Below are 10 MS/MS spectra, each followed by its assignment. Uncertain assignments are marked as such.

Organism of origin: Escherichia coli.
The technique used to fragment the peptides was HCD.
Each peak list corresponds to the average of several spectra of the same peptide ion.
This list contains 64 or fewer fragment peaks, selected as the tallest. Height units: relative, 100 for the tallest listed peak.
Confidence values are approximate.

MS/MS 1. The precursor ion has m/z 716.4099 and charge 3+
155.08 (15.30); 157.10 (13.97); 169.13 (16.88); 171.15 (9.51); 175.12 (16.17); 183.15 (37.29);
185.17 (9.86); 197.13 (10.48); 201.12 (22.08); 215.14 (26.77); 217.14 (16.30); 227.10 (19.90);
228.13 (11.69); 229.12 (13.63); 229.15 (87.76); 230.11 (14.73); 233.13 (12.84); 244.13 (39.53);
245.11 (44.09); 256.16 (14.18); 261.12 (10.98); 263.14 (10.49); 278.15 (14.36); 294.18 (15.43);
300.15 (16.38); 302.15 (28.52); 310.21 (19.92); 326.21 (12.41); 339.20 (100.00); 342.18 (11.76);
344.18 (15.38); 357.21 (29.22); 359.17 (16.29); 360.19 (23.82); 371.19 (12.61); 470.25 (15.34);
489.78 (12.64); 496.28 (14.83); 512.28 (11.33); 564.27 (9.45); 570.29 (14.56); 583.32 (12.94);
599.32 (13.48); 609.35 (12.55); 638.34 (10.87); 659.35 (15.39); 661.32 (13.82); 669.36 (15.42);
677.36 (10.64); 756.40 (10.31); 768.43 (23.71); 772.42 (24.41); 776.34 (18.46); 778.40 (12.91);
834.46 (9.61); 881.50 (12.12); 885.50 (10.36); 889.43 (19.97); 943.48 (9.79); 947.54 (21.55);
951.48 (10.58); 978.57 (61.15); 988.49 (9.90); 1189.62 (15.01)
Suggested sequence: IPDGILYINGLPLVVFEFK
Confidence: high
Order not shown by the fragments: I1-I5, N9-L11, F16-E17, F18-K19
Explained peaks:
| m/z | ion |
|---|---|
| 294.18 | y(2) +FK |
| 570.29 | y(4) +FE |
| 669.36 | y(5) +V |
| 768.43 | y(6) +V |
| 881.50 | y(7) +L |
| 978.57 | y(8) +P |
| 489.78 | y(8)²⁺ |
| 496.28 | b(5) |
| 609.35 | b(6) +L |
| 772.42 | b(7) +Y |
| 885.50 | b(8) +I |
| 183.15 | a(2) |
| 310.21 | internal PLV |
| 659.35 | internal PDGILY |

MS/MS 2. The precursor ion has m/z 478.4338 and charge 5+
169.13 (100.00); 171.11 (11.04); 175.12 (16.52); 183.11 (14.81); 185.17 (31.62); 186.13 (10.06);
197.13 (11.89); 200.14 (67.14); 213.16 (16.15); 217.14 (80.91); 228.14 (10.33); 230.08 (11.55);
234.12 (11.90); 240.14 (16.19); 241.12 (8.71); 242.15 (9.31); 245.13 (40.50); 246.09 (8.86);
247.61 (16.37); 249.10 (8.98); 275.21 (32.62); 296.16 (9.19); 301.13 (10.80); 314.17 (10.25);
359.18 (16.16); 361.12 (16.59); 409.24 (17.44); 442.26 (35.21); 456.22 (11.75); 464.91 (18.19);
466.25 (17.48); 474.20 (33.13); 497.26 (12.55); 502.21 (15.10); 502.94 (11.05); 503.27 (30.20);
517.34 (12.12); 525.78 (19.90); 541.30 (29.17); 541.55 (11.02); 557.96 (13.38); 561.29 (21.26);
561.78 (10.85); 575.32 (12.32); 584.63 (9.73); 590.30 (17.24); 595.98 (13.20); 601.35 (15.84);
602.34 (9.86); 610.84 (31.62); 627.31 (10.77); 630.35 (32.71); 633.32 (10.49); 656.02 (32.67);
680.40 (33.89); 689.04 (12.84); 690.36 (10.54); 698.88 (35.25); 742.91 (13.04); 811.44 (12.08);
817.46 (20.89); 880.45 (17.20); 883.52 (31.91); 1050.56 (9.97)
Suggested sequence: IMNDENFQHGGTNIHYLEKK
Confidence: high
Protein match: Biotin carboxylase (accC, P24182)
Order not shown by the fragments: I1-M2, F7-Q8, G10-I14, L17-E18
Explained peaks:
| m/z | ion |
|---|---|
| 275.21 | y(2) +KK |
| 517.34 | y(4) +LE |
| 680.40 | y(5) +Y |
| 817.46 | y(6) +H |
| 409.24 | y(6)²⁺ |
| 630.35 | y(11)²⁺ |
| 698.88 | y(12)²⁺ +H |
| 466.25 | y(12)³⁺ |
| 557.96 | y(14)³⁺ +FQ |
| 595.98 | y(15)³⁺ +N |
| 245.13 | b(2) +IM |
| 359.18 | b(3) +N |
| 474.20 | b(4) +D |
| 690.36 | y(12)-NH3²⁺ |
| 217.14 | a(2) |
| 361.12 | internal MND |

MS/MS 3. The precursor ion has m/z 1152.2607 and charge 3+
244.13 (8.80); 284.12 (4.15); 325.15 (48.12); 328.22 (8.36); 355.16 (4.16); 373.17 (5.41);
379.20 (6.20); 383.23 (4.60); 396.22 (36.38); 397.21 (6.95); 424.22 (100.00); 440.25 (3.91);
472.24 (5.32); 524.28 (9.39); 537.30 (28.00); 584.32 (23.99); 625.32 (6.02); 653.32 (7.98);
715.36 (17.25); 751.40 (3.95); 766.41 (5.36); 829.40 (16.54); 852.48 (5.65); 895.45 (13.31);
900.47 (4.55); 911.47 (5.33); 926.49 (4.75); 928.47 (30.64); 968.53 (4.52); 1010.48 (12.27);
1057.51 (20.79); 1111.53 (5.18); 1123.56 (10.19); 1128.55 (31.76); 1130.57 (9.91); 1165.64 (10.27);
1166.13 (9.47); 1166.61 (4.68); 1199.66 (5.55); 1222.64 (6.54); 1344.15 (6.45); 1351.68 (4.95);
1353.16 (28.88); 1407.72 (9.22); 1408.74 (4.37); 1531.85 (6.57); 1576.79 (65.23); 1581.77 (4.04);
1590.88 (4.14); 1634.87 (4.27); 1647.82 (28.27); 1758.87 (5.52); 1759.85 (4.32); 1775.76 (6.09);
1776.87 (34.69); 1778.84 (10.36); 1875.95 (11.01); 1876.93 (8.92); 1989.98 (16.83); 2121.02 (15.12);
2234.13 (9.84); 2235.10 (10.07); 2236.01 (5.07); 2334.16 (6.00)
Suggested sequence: IN[Deamidated]KLHKAHYVLM[Oxidation]NVEAPQEVIDELETTFR
Confidence: medium
Could also be: INKLHKAHYVLM[Oxidation]N[Deamidated]VEAPQEVIDELETTFR [very low]
The peaks do not settle the modification site.
Protein match: Small ribosomal subunit protein bS6 (rpsF, P02358)
Explained peaks for the first candidate:
| m/z | ion |
|---|---|
| 524.28 | y(4) |
| 653.32 | y(5) +E |
| 766.41 | y(6) +L |
| 895.45 | y(7) +E |
| 1010.48 | y(8) +D |
| 1123.56 | y(9) +I |
| 1222.64 | y(10) +V |
| 1351.68 | y(11) +E |
| 1576.79 | y(13) +PQ |
| 1647.82 | y(14) +A |
| 1776.87 | y(15) +E |
| 1875.95 | y(16) +V |
| 1989.98 | y(17) +N |
| 1166.61 | b(20)²⁺ |
| 1758.87 | y(15)-H2O |
| 1759.85 | y(15)-NH3 |
| 355.16 | internal PQE |
| 397.21 | internal VEAP |
| 1876.93 | y(16)+i |

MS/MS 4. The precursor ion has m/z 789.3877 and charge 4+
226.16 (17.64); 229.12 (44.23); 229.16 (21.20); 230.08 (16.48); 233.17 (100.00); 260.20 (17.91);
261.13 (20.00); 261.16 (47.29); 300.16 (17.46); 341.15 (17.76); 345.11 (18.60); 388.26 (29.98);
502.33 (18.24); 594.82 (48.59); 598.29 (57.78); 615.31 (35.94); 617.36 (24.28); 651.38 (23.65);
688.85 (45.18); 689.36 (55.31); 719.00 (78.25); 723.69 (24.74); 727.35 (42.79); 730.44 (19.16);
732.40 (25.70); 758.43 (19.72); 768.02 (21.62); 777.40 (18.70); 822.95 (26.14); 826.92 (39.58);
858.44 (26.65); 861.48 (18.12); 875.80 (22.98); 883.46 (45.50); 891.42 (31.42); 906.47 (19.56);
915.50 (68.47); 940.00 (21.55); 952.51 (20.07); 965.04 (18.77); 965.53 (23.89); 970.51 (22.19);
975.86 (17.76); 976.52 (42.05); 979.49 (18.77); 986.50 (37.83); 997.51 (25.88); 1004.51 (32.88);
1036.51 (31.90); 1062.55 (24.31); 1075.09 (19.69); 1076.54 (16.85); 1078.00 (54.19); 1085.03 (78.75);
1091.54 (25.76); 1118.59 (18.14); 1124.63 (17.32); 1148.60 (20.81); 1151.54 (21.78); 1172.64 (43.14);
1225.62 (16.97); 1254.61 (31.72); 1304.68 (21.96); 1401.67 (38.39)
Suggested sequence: IFPKGDEAQPNEEGLKFYDDMIDELLK
Confidence: high
Order not shown by the fragments: I1-F2, P3-A8, E12-K16, E24-L25, L26-K27
Explained peaks:
| m/z | ion |
|---|---|
| 260.20 | y(2) +LK |
| 502.33 | y(4) +EL |
| 617.36 | y(5) +D |
| 730.44 | y(6) +I |
| 861.48 | y(7) +M |
| 1091.54 | y(9) +DD |
| 1254.61 | y(10) +Y |
| 1401.67 | y(11) +F |
| 979.49 | y(16)²⁺ |
| 1036.51 | y(17)²⁺ +N |
| 1085.03 | y(18)²⁺ +P |
| 723.69 | y(18)³⁺ |
| 261.16 | b(2) +IF |
| 858.44 | b(8) |
| 986.50 | b(9) +Q |
| 233.17 | a(2) |
| 300.16 | internal EGL |
| 341.15 | internal PNE |
| 598.29 | internal PKGDEA |

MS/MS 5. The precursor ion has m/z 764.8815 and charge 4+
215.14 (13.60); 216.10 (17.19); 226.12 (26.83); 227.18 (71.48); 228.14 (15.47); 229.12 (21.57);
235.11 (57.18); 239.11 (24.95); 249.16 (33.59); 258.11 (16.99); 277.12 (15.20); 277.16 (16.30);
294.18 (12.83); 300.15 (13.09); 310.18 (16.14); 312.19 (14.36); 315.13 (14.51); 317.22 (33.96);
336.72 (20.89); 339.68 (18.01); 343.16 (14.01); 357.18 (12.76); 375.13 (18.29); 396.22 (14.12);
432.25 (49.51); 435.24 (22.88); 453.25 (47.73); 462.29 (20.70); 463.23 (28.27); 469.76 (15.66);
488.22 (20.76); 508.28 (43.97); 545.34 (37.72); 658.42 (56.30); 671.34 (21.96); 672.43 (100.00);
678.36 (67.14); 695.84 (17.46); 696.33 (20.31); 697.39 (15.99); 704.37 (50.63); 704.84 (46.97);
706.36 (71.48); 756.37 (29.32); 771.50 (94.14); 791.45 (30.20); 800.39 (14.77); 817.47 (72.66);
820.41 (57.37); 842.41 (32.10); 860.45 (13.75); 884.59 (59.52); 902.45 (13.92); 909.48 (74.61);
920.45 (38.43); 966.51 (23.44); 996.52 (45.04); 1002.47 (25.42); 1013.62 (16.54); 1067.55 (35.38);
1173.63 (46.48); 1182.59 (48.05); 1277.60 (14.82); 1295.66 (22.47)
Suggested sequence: INDWASIYGVVGVGYGKFQTTEYPTYK
Confidence: fairly high
Protein match: Outer membrane protein X (ompX, P0A917)
Order not shown by the fragments: I1-N2, W4-I7, Y8-K17, F18-Q19, T20-E22, P24-T25, Y26-K27
Explained peaks:
| m/z | ion |
|---|---|
| 310.18 | y(2) +YK |
| 508.28 | y(4) +PT |
| 671.34 | y(5) +Y |
| 1002.47 | y(8) +TTE |
| 1277.60 | y(10) +FQ |
| 228.14 | b(2) +IN |
| 343.16 | b(3) +D |
| 800.39 | b(7) |

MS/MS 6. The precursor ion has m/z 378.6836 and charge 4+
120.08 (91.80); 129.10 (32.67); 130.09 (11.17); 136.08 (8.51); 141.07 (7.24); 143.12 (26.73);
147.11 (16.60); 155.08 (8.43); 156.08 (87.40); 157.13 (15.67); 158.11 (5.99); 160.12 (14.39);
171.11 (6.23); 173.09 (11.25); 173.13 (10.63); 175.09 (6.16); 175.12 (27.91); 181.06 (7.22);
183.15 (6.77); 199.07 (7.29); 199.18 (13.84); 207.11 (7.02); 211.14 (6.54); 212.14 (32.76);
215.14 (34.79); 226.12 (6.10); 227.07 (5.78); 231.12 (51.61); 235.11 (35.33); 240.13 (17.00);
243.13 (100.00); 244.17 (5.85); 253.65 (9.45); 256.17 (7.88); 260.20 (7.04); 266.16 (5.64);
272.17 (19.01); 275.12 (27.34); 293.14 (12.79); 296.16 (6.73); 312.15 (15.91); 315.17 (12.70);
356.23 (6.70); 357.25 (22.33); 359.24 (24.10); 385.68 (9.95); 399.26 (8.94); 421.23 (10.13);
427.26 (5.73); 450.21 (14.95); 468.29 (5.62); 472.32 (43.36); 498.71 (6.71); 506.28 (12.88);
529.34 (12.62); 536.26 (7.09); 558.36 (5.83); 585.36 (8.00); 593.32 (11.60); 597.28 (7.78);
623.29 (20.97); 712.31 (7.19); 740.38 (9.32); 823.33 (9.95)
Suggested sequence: IEALAEDFSDKHH
Confidence: high
Protein match: Glutamine--fructose-6-phosphate aminotransferase [isomerizing] (glmS, P17169)
Order not shown by the fragments: I1-E2, A3-L4, A5-D7
Explained peaks:
| m/z | ion |
|---|---|
| 156.08 | y(1) +H |
| 293.14 | y(2) +H |
| 421.23 | y(3) +K |
| 536.26 | y(4) +D |
| 623.29 | y(5) +S |
| 312.15 | y(5)²⁺ |
| 385.68 | y(6)²⁺ +F |
| 243.13 | b(2) +IE |
| 427.26 | b(4) +AL |
| 275.12 | y(2)-H2O |
| 498.71 | y(8)-H2O²⁺ |
| 296.16 | b(3)-H2O |
| 215.14 | a(2) |
| 399.26 | a(4) |
| 256.17 | internal ALA |
| 120.08 | Imm-F |

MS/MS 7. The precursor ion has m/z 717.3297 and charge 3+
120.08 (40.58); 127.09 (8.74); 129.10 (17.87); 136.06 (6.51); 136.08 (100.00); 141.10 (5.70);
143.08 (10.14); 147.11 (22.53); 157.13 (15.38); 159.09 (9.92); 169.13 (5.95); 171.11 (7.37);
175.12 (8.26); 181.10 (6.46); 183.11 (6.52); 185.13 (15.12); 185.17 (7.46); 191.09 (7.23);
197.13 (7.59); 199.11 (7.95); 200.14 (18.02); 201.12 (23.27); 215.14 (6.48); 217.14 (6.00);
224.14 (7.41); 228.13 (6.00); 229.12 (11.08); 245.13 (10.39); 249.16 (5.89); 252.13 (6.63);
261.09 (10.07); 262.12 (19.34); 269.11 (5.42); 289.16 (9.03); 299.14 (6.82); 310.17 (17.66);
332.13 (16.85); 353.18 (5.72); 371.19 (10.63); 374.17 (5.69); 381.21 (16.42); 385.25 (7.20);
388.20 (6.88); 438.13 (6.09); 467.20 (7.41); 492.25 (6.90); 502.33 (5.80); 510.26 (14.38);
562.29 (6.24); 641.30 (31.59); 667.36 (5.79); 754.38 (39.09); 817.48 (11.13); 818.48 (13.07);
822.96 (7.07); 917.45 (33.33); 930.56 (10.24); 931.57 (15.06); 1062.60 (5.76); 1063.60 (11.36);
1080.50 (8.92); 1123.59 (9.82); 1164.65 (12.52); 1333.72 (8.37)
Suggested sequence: IADIANN[Deamidated]GDANYYLMEAYK
Confidence: medium
Could also be: IADIAN[Deamidated]NGDANYYLMEAYK [very low]; IADIANNGDAN[Deamidated]YYLMEAYK [very low]
The peaks do not settle the modification site.
Explained peaks for the first candidate:
| m/z | ion |
|---|---|
| 147.11 | y(1) +K |
| 310.17 | y(2) +Y |
| 381.21 | y(3) +A |
| 510.26 | y(4) +E |
| 641.30 | y(5) +M |
| 754.38 | y(6) +L |
| 917.45 | y(7) +Y |
| 1080.50 | y(8) +Y |
| 185.13 | b(2) +IA |
| 129.10 | y(1)-H2O |
| 492.25 | y(4)-H2O |
| 157.13 | a(2) |
| 332.13 | internal MEA |
| 371.19 | internal ADIA |
| 374.17 | internal LME |
| 136.08 | Imm-Y |

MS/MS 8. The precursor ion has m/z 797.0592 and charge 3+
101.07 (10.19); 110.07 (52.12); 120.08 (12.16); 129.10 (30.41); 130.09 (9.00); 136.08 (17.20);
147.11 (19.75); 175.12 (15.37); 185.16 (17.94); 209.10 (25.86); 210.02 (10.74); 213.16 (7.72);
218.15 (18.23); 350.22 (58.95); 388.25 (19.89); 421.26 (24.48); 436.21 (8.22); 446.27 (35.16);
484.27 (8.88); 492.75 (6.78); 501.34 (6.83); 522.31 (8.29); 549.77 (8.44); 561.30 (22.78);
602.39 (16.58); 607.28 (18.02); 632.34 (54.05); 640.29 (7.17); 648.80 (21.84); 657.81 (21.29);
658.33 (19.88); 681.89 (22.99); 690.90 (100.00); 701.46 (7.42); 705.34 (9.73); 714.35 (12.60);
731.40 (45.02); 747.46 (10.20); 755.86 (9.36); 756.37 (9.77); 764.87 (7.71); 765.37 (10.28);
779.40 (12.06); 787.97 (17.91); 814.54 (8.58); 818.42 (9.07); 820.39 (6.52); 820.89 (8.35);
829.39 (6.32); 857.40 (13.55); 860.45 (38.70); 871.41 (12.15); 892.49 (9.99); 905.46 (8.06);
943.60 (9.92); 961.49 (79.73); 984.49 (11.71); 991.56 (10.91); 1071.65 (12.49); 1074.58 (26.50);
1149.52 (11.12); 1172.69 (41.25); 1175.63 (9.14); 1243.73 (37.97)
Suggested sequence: KFAHSN[Deamidated]GQLN[Deamidated]DTLTEVADGTLR
Confidence: high
Protein match: NADPH:quinone oxidoreductase MdaB (mdaB, P0AEY5)
Order not shown by the fragments: K1-F2, A3-H4, S5-Q8, N10-D11, G19-L21
Explained peaks:
| m/z | ion |
|---|---|
| 175.12 | y(1) +R |
| 446.27 | y(4) +GTL |
| 561.30 | y(5) +D |
| 632.34 | y(6) +A |
| 731.40 | y(7) +V |
| 860.45 | y(8) +E |
| 961.49 | y(9) +T |
| 1074.58 | y(10) +L |
| 1175.63 | y(11) +T |
| 705.34 | y(20)³⁺ |
| 484.27 | b(4) |
| 871.41 | b(8) |
| 436.21 | b(8)²⁺ |
| 984.49 | b(9) +L |
| 492.75 | b(9)²⁺ |
| 756.37 | b(14)-H2O²⁺ |
| 101.07 | Imm-Q |
| 110.07 | Imm-H |
| 120.08 | Imm-F |

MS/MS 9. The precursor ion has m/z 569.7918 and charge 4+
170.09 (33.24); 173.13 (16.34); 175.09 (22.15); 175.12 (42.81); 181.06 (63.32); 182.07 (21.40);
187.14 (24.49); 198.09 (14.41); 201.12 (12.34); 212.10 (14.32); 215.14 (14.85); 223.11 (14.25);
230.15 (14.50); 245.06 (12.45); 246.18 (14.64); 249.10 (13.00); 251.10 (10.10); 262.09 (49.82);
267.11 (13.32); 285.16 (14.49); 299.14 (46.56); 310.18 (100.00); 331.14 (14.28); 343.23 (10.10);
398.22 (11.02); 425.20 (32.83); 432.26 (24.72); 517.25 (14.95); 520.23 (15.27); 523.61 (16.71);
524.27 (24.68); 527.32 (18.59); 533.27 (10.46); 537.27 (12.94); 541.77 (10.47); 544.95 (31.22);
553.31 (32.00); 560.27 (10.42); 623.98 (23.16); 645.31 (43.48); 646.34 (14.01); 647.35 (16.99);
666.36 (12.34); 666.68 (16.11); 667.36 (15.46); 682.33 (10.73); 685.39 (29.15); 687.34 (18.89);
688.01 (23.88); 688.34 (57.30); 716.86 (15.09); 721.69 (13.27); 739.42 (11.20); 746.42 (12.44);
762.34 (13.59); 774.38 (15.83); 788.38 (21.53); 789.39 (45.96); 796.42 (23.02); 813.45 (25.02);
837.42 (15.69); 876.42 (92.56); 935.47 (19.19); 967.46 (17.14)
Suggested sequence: ITKGEDLREQGYM[Oxidation]GLHTVGR
Confidence: fairly high
Protein match: Peptidase B (pepB, P37095)
Order not shown by the fragments: G4-D6, L7-M13, G14-L15, T17-G19
Explained peaks:
| m/z | ion |
|---|---|
| 175.12 | y(1) +R |
| 432.26 | y(4) +TVG |
| 285.16 | y(5)²⁺ +H |
| 739.42 | y(7) +GL |
| 544.95 | y(14)³⁺ |
| 967.46 | y(17)²⁺ +GED |
| 645.31 | y(17)³⁺ |
| 688.01 | y(18)³⁺ +K |
| 721.69 | y(19)³⁺ +T |
| 215.14 | b(2) +IT |
| 343.23 | b(3) +K |
| 935.47 | y(17)-CH4SO²⁺ |
| 687.34 | b(12)-NH3²⁺ |
| 187.14 | a(2) |
| 688.34 | y(18)³⁺+i |

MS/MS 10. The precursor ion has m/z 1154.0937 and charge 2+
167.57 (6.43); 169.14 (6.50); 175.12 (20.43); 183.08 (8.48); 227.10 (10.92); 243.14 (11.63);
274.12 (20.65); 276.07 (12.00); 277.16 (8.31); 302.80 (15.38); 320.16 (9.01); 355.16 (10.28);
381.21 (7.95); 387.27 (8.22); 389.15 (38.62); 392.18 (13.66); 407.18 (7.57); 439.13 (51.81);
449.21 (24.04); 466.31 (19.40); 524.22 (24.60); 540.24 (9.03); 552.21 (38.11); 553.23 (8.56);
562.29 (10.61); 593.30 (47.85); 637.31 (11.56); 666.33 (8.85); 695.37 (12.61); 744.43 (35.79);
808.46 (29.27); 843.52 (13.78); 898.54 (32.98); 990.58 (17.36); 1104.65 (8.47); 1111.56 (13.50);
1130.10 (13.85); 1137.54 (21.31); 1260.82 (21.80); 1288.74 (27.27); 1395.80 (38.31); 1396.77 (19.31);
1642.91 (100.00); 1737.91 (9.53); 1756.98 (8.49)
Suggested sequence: IC[Carbamidomethyl]DYLPEQGQLFVGNSLVVR
Confidence: fairly high
Protein match: 2-succinyl-5-enolpyruvyl-6-hydroxy-3-cyclohexene-1-carboxylate synthase (menD, P17109)
Order not shown by the fragments: I1-C2, P6-Q8, G9-L11, G14-V19
Explained peaks:
| m/z | ion |
|---|---|
| 175.12 | y(1) +R |
| 744.43 | y(7) |
| 843.52 | y(8) +V |
| 990.58 | y(9) +F |
| 1288.74 | y(12) +GQL |
| 1642.91 | y(15) +PEQ |
| 274.12 | b(2) +IC[Carbamidomethyl] |
| 389.15 | b(3) +D |
| 552.21 | b(4) +Y |
| 524.22 | a(4) |
| 355.16 | internal PEQ |
| 392.18 | internal DYL |
| 439.13 | internal C[Carbamidomethyl]DY |
| 540.24 | internal PEQGQ |